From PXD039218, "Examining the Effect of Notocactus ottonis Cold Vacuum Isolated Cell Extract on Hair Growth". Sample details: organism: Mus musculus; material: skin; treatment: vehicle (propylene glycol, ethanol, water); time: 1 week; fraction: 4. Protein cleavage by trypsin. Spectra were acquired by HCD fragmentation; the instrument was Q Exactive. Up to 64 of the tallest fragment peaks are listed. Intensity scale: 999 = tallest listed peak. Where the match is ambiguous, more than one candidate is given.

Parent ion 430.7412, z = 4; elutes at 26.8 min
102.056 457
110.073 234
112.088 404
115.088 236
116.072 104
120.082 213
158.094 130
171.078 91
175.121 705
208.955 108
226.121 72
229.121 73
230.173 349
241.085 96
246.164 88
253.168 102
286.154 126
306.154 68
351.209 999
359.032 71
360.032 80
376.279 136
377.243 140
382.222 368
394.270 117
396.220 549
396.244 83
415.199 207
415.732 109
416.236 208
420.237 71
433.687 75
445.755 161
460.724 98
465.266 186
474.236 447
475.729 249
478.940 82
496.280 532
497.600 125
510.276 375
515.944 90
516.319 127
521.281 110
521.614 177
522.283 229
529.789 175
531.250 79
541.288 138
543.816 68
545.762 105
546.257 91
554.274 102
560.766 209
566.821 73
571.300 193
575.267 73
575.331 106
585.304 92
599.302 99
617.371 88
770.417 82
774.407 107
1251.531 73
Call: (+229.16)-FREEVELRQER
Confidence: 0.90
Modified residues: a TMT 6/10/11-plex tag on the N-terminus; Chemical formula: C71[13C]4H123N22[15N]O23; Backbone bonds with an ion: 7 of 10; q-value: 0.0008; Precursor neutral mass: 1718.936 Da; Residues whose order the peaks leave open: R2-E3, R8-E10
What each peak is: {"y5++": 351.209, "y1": 175.121, "b4++": 396.220, "imm. E": 102.056, "imm. R-NH3": 112.088, "b6++": 510.276, "whole tag": 230.173, "imm. F": 120.082, "y3-NH3": 415.199, "y4-NH3": 571.300, "y7++": 465.266, "y8++": 529.789, "b5++": 445.755, "b1": 377.243, "y1-NH3": 158.094, "b2-NH3": 516.319, "y2-H2O": 286.154, "y8-NH3++": 521.281, "y6++": 415.732, "b4-NH3": 774.407, "y9-H2O++": 585.304, "b7++": 566.821, "internal EV": 229.121}